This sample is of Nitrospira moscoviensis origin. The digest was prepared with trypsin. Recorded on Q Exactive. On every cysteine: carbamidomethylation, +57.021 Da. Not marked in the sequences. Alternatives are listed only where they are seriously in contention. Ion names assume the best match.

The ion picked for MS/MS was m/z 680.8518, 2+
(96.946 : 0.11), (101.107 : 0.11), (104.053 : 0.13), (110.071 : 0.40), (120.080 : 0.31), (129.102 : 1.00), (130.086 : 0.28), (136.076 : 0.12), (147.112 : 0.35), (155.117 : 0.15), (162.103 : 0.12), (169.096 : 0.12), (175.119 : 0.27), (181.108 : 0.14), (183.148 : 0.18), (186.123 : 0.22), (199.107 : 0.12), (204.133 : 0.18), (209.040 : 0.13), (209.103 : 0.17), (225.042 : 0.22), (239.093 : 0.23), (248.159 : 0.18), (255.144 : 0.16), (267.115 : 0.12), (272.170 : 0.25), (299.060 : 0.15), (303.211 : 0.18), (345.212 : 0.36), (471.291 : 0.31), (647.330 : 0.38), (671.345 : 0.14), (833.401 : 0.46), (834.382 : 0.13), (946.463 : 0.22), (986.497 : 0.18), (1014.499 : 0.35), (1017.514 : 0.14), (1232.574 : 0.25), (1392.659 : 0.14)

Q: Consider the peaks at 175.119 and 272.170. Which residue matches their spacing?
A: The gap is 97.051, which matches proline (P), residue mass 97.053.

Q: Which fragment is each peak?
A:
175.12 → y(1) +R
272.17 → y(2) +P
647.33 → y(5) +MMI
833.40 → y(7) +AD
1017.51 → y(9) +AI
186.12 → b(2) +KG
255.14 → y(2)-NH3
169.10 → b(2)-NH3
101.11 → a(1)
104.05 → imm M

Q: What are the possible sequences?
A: KGTGAIADMMIPR
Confidence in the match: confident